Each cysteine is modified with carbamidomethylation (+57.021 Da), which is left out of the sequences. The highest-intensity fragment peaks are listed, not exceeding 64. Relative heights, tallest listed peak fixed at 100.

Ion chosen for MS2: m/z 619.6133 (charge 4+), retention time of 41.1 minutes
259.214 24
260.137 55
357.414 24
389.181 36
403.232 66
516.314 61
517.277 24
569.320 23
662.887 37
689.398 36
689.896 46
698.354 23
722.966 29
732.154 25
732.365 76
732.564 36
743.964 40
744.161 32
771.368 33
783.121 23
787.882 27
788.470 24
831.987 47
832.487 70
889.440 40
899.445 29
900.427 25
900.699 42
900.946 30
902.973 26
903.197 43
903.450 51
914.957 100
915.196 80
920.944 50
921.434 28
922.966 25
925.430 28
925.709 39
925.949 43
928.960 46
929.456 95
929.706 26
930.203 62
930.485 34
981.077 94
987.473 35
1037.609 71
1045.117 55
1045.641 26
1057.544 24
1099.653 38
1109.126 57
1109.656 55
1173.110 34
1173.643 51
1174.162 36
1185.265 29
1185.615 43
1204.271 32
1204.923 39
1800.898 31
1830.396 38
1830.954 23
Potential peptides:
1. KQELRAASVVQPQPLVVVKEEK [good]
Molecular formula: C110H191N31O33
Mass error: +0.8 ppm
Backbone bonds with an ion: 9 of 21
Taxon: Homo sapiens
Neutral mass: 2474.424 Da
Order not fixed by the main ion series: K1-E3, R5-S8, Q11-P12, Q13-L15, E21-K22
Fragment matches: z2+ (260.14), z3+ (389.18), c3+ (403.23), c4+ (516.31), z4+ (517.28), c12++ (662.89), z12++ (689.40), z12++ M+1 (689.90), z14++ (788.47), c15++ (831.99), c15++ M+1 (832.49), z18++ (981.08), z19++ (1037.61), c10+ (1099.65)

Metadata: The sample was taken from Homo sapiens. Recorded for this sample: strain: HEK293T; material: Myc-BRD4 immunoprecipitate gel band; genotype: overexpression of Myc-BRD4. The digestion used trypsin. Setup: Orbitrap Fusion Lumos, ETD.